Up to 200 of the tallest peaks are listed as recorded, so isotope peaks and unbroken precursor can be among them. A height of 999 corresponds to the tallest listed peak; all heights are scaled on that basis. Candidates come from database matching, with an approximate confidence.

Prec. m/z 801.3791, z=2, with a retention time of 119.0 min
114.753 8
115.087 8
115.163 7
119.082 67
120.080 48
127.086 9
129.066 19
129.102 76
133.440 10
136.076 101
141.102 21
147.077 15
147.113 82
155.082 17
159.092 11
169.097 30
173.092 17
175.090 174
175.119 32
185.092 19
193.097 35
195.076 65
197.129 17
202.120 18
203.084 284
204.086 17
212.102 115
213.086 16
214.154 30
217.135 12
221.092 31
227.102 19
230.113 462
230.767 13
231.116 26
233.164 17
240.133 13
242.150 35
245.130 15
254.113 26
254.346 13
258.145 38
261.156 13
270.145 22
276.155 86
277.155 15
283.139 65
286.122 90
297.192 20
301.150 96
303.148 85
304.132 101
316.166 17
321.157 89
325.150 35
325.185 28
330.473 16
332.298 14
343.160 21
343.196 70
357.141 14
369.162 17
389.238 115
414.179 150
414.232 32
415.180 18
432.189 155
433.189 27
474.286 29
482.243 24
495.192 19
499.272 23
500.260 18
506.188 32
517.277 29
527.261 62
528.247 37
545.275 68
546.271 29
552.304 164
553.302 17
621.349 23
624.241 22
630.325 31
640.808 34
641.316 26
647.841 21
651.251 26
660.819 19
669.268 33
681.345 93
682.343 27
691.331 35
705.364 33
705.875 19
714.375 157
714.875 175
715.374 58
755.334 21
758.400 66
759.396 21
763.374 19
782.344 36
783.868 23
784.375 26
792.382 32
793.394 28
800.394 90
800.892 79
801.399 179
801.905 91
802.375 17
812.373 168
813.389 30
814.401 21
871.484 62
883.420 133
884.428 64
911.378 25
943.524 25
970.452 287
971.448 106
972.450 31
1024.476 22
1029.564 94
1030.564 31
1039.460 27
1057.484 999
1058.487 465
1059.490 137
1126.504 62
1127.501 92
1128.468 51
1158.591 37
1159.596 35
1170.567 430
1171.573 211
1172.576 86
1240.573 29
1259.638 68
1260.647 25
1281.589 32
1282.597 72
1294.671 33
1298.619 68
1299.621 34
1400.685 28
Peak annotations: y1-18 (129.10); Imm-Y (136.08); y1 (147.11); internal AT-18 (155.08); internal AT (173.09); a2 (175.09); internal TQ-28 (202.12); b2 (203.08); b2 M+1 (204.09); internal TQ-18 (212.10); internal QI-28 (214.15); internal TQ (230.11); internal TQ M+1 (231.12); internal QI (242.15); y2-18 (258.15); y2 (276.16); internal YL (277.16); internal ATQ-18 (283.14); b3-18 (286.12); internal ATQ (301.15); b3 (304.13); internal TQI-18 (325.19); internal TQI (343.20); y3 (389.24); b4-18 (414.18); internal ATQI (414.23); b4-18 M+1 (415.18); b4 (432.19); b4 M+1 (433.19); internal AMEY (495.19); a5 (517.28); b5-18 (527.26); b5-17 (528.25); b5 (545.28); y4 (552.30); y4 M+1 (553.30); y11-18^2 (640.81); y5 (681.35); y5 M+1 (682.34); y12-18^2 (691.33); precursor-18^2 (792.38); y7 (883.42); y7 M+1 (884.43); y8 (970.45); y8 M+1 (971.45); y8 M+2 (972.45); y9 (1057.48); y9 M+1 (1058.49); y9 M+2 (1059.49); y10 (1170.57); y10 M+1 (1171.57); y10 M+2 (1172.58); y11-17 (1281.59); y11 (1298.62); y11 M+1 (1299.62)
ID: MATQISSAMEYLEK
P(correct): 99%
Mods: none | Theoretical neutral mass: 1600.7477 Da | Precursor mass error: -2.5 ppm

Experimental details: Species sampled: Homo sapiens. Recorded for this sample: strain: K562; treatment: none (nuclear proteome); extract: nuclear extract, FASP digest; method: label-free, SAX fractionation; fraction: SAX pH 4. These are HCD spectra.